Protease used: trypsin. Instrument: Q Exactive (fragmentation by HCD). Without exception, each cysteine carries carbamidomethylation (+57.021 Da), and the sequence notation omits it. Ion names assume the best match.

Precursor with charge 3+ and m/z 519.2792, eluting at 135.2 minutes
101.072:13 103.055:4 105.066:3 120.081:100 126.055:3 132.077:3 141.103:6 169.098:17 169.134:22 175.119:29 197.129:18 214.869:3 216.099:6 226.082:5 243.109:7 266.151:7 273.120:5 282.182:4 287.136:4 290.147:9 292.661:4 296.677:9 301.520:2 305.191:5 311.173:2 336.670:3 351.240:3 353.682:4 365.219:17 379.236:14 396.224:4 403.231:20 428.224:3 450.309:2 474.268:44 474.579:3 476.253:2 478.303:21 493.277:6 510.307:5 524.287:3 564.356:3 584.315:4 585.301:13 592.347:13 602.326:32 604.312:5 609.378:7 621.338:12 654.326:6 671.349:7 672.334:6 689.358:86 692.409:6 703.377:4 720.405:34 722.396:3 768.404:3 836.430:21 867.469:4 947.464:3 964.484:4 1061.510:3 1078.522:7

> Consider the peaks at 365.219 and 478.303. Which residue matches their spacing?
It works out to 113.084, which fits leucine or isoleucine (L/I) (residue mass 113.084).

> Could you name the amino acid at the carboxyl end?
Arginine (R)

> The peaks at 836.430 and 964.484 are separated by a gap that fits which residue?
Here the gap is 128.054, a match for glutamine (Q) with its residue mass of 128.059.

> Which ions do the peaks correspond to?
175.119: y1, 290.147: y2, 403.231: y3, 474.268: y4, 602.326: y5, 689.358: y6, 836.430: y7, 964.484: y8, 1078.522: y9, 197.129: b2, 365.219: b4, 478.303: b5, 592.347: b6, 720.405: b7, 867.469: b8, 273.120: y2-NH3, 584.315: y5-H2O, 585.301: y5-NH3, 292.661: y5-H2O++, 671.349: y6-H2O, 672.334: y6-NH3, 336.670: y6-NH3++, 947.464: y8-NH3, 1061.510: y9-NH3, 703.377: b7-NH3, 169.134: a2, 450.309: a5, 564.356: a6, 692.409: a7, 141.103: internal-PA-CO, 169.098: internal-PA, 216.099: internal-SQ, 243.109: internal-NQ, 266.151: internal-PPA, 282.182: internal-PAI, 287.136: internal-SQA, 379.236: internal-PPAI, 396.224: internal-PAIN, 493.277: internal-PPAIN, 524.287: internal-PAINQ, 621.338: internal-PPAINQ, 101.072: imm Q, 120.081: imm F

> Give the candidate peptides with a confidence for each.
VPPAINQFSQALDR
P(correct): 99%

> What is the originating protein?
Large ribosomal subunit protein eL8 (RPL7A, P32429, Gallus gallus), residues 76 to 89.

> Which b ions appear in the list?
b2, b4, b5, b6, b7 and b8.